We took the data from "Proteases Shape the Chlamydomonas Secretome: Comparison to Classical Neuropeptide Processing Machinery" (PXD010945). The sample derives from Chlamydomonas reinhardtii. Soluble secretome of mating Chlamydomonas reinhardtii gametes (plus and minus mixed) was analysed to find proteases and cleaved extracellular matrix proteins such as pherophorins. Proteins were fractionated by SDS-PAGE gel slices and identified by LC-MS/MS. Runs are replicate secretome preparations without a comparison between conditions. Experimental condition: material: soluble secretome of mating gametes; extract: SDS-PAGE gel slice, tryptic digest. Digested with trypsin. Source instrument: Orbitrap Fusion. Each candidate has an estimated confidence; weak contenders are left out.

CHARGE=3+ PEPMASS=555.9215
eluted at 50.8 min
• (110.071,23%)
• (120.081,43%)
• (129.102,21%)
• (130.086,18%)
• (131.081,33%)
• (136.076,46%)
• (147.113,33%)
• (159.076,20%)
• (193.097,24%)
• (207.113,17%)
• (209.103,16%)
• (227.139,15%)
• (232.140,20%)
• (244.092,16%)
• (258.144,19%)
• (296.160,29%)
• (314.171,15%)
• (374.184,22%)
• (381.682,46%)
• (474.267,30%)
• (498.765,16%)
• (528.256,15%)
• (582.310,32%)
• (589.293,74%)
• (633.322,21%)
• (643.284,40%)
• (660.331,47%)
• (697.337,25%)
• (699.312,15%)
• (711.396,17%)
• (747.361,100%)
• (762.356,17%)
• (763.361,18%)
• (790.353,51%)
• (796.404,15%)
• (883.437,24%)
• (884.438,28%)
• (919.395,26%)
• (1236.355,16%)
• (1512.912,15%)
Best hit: GYAHVDFESADQAQK [high, 99%]
Mods: none | Elemental formula: C72H104N20O26 | Monoisotopic mass: 1664.7431 Da | Precursor mass error: -0.2 ppm | Matched intensity: 66% | Bond coverage: 8 of 14 | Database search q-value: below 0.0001 | Protein's organism: Chlamydomonas reinhardtii | Precursor neutral mass: 1664.743 Da | Residues the ladder does not order: G1-V5, Q12-Q14
Matched peaks:
mz,ion
110.071,Imm-H
120.081,Imm-F
129.102,y1-H2O
130.086,y1-NH3
131.081,int(SA-CO)
136.076,Imm-Y
147.113,y1
159.076,int(SA)
193.097,a2
209.103,int(AH)
244.092,int(DQ)
258.144,y2-NH3
374.184,y7²⁺
474.267,y4
528.256,b5
589.293,y5
643.284,b6
660.331,y6
747.361,y7
762.356,a7
790.353,b7
919.395,b8